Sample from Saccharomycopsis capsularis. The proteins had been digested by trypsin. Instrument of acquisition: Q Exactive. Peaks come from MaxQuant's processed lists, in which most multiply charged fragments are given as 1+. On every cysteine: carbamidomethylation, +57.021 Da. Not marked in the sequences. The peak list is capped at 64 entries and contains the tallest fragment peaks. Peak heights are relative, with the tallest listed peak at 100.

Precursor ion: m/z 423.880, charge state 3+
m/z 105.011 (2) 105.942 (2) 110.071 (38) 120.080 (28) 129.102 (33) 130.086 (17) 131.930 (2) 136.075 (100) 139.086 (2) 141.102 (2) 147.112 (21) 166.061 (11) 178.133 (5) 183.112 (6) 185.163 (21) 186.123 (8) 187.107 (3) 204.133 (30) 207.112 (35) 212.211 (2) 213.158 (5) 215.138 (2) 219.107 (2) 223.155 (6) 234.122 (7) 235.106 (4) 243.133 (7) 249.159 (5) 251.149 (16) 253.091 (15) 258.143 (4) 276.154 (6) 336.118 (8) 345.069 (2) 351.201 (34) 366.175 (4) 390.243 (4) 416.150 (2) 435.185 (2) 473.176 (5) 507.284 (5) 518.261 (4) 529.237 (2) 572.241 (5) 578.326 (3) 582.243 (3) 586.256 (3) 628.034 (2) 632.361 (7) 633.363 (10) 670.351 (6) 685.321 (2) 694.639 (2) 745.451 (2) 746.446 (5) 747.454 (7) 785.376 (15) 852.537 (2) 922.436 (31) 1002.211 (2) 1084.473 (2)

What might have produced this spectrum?
AYLHDYGVFGK [99%]

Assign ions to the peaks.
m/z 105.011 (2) [?] 105.942 (2) [?] 110.071 (38) [imm H] 120.080 (28) [imm F] 129.102 (33) [y1-H2O] 130.086 (17) [y1-NH3] 131.930 (2) [?] 136.075 (100) [imm Y] 139.086 (2) [?] 141.102 (2) [?] 147.112 (21) [y1] 166.061 (11) [?] 178.133 (5) [?] 183.112 (6) [?] 185.163 (21) [?] 186.123 (8) [y2-H2O] 187.107 (3) [y2-NH3] 204.133 (30) [y2] 207.112 (35) [a2] 212.211 (2) [?] 213.158 (5) [?] 215.138 (2) [?] 219.107 (2) [?] 223.155 (6) [internal LH-CO] 234.122 (7) [b4-H2O++] 235.106 (4) [b2] 243.133 (7) [?] 249.159 (5) [?] 251.149 (16) [internal LH] 253.091 (15) [internal HD] 258.143 (4) [?] 276.154 (6) [?] 336.118 (8) [internal DYG] 345.069 (2) [?] 351.201 (34) [y3] 366.175 (4) [internal LHD] 390.243 (4) [?] 416.150 (2) [internal HDY] 435.185 (2) [internal DYGV] 473.176 (5) [internal HDYG] 507.284 (5) [y5] 518.261 (4) [y9++] 529.237 (2) [internal YLHD] 572.241 (5) [?] 578.326 (3) [?] 582.243 (3) [?] 586.256 (3) [?] 628.034 (2) [?] 632.361 (7) [?] 633.363 (10) [?] 670.351 (6) [y6] 685.321 (2) [?] 694.639 (2) [?] 745.451 (2) [?] 746.446 (5) [?] 747.454 (7) [?] 785.376 (15) [y7] 852.537 (2) [?] 922.436 (31) [y8] 1002.211 (2) [?] 1084.473 (2) [?]

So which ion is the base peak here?
The ion imm Y gives the peak at m/z 136.075; it corresponds to the immonium ion of tyrosine.

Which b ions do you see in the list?
b2.

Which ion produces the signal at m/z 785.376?
For m/z 785.376, the assignment is y7: the last 7 residues (DYGVFGK), charge 1+.

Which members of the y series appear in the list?
y1, y2, y3, y5, y6, y7, y8 and y9.